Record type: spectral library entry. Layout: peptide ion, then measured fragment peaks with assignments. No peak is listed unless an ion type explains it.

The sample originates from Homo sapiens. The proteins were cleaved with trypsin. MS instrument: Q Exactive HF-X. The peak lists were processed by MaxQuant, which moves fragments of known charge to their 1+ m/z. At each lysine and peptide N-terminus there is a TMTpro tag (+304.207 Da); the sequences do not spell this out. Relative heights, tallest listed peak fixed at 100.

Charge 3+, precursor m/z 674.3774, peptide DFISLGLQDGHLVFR
(110.072,44) <imm. H>
(120.081,18) <imm. F>
(143.118,16) <LG-CO internal>
(158.092,5) <y1-NH3>
(167.093,6) <GH-CO internal>
(171.113,7) <LG internal>
(173.128,11) <IS-CO internal>
(175.119,31) <y1>
(195.088,12) <GH internal>
(201.123,9) <IS internal>
(223.155,4) <HL-CO internal>
(244.093,5) <QD internal>
(251.150,7) <HL internal>
(258.145,9) <SLG internal>
(305.161,9) <y2-NH3>
(305.214,4) <intact tag>
(308.172,13) <GHL internal>
(310.115,13) <DGH internal>
(322.187,23) <y2>
(407.240,6) <GHLV internal>
(420.245,70) <b1>
(423.199,9) <DGHL internal>
(477.251,4) <y8-H2O^2>
(477.746,6) <y8-NH3^2>
(534.340,32) <y4>
(539.316,16) <a2>
(567.311,100) <b2>
(652.400,15) <a3>
(671.399,21) <y5>
(680.395,56) <b3>
(728.421,93) <y6>
(739.432,6) <a4>
(749.418,74) <b4-H2O>
(767.427,63) <b4>
(843.448,47) <y7>
(852.517,5) <a5>
(862.504,15) <b5-H2O>
(880.511,10) <b5>
(937.532,45) <b6>
(954.481,19) <y8-NH3>
(971.506,15) <y8>
(1050.618,4) <b7>
(1084.591,12) <y9>
(1124.588,7) <y10-NH3>
(1141.611,36) <y10>
(1254.696,7) <y11>
(1341.729,13) <y12>
How sure: 99%

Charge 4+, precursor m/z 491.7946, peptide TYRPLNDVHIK
(110.072,78) <imm. H>
(112.087,2) <imm. R-NH3>
(136.076,4) <imm. Y>
(209.140,2) <VH-CO internal>
(223.156,5) <HI-CO internal>
(237.135,6) <VH internal>
(251.151,3) <HI internal>
(305.214,9) <intact tag>
(350.219,2) <VHI internal>
(406.262,3) <b1>
(440.214,2) <PLND internal>
(451.321,33) <y1>
(564.406,22) <y2>
(569.329,2) <b2>
(676.342,1) <PLNDVH internal>
(701.464,11) <y3>
(708.401,4) <b3-NH3>
(725.427,4) <b3>
(805.456,1) <b4-NH3>
(1049.609,4) <b6>
(1164.635,100) <b7>
(1235.709,2) <a8>
(1263.703,15) <b8>
How sure: 99%